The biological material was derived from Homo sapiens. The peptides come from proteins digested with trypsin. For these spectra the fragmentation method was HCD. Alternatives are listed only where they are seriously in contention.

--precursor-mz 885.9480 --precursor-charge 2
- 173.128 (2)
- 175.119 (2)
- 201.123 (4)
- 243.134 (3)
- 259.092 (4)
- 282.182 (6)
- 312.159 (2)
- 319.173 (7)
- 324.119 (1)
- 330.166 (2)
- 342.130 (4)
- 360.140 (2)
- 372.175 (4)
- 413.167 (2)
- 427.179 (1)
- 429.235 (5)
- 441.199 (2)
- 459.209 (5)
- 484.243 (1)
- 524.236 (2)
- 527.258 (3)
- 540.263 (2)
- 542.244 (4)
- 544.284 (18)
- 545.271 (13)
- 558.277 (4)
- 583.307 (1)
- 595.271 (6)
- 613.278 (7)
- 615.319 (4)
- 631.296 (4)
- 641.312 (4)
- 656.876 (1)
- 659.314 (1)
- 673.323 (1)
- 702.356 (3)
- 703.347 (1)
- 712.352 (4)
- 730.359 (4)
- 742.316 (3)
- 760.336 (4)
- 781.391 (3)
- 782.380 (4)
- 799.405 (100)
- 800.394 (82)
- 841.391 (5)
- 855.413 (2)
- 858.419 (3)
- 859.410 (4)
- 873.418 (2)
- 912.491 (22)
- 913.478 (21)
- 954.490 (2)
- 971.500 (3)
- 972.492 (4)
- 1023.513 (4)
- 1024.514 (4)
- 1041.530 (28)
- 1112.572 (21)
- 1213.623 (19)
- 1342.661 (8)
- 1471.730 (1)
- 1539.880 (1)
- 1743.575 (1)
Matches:
  VSLEETAQ(deam)LPSAPQGSR: confident
Modified residues: deamidation on Q8 | Elemental formula: C74H123N21O29 | Theoretical neutral mass: 1769.8796 Da | Bond coverage: 11 of 16 | Protein's organism: Homo sapiens | Neutral mass: 1769.881 Da
Peak labels: 173.128 [internal SL-CO] | 175.119 [y1] | 201.123 [internal SL] | 243.134 [internal LE] | 259.092 [internal EE] | 282.182 [b3-H2O] | 319.173 [y3] | 330.166 [internal SLE] | 342.130 [internal EET-H2O] | 360.140 [internal EET] | 372.175 [internal LEE] | 429.235 [b4] | 459.209 [internal SLEE] | 527.258 [y5-NH3] | 540.263 [b5-H2O] | 544.284 [y5] | 558.277 [b5] | 615.319 [y6] | 641.312 [b6-H2O] | 702.356 [y7] | 712.352 [b7-H2O] | 730.359 [b7] | 781.391 [y8-H2O] | 782.380 [y8-NH3] | 799.405 [y8] | 841.391 [b8-H2O] | 859.410 [b8] | 912.491 [y9] | 954.490 [b9-H2O] | 972.492 [b9] | 1023.513 [y10-H2O] | 1024.514 [y10-NH3] | 1041.530 [y10] | 1112.572 [y11] | 1213.623 [y12] | 1342.661 [y13]